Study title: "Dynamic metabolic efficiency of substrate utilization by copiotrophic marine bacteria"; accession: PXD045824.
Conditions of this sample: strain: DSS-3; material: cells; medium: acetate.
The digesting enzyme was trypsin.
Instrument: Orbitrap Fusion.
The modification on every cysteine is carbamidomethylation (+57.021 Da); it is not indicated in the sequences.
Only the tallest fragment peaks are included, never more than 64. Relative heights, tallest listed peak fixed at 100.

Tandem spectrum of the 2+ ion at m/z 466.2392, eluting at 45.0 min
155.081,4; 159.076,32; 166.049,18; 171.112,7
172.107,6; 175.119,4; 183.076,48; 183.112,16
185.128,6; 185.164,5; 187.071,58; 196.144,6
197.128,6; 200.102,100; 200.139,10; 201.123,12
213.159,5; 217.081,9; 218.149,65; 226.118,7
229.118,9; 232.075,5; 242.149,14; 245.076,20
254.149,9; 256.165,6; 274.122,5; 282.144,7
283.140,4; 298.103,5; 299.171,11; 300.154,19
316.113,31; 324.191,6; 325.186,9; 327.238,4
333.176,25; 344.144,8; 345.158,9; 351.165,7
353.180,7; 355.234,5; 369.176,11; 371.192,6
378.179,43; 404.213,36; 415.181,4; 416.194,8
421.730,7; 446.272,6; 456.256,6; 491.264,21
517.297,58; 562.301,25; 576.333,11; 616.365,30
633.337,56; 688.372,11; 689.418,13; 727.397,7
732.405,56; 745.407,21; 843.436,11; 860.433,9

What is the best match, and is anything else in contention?
  ADEVLADAK, 99%

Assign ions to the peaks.
y2 (218.149) | y3 (333.176) | y4 (404.213) | y5 (517.297) | y6 (616.365) | y7 (745.407) | y8 (860.433) | b2 (187.071) | b3 (316.113) | b4 (415.181) | y2-H2O (200.139) | y2-NH3 (201.123) | y7-H2O (727.397) | b3-H2O (298.103) | a2 (159.076) | int LAD (300.154) | int DEV (344.144) | int LADA (371.192)
Further peaks fit a co-eluting peptide: AQVAALCAK/2 at m/z 466.25, with b2 (200.102) | b3 (299.171) | y3 (378.179) | y4 (491.264) | y5 (562.301) | y6 (633.337) | y7 (732.405)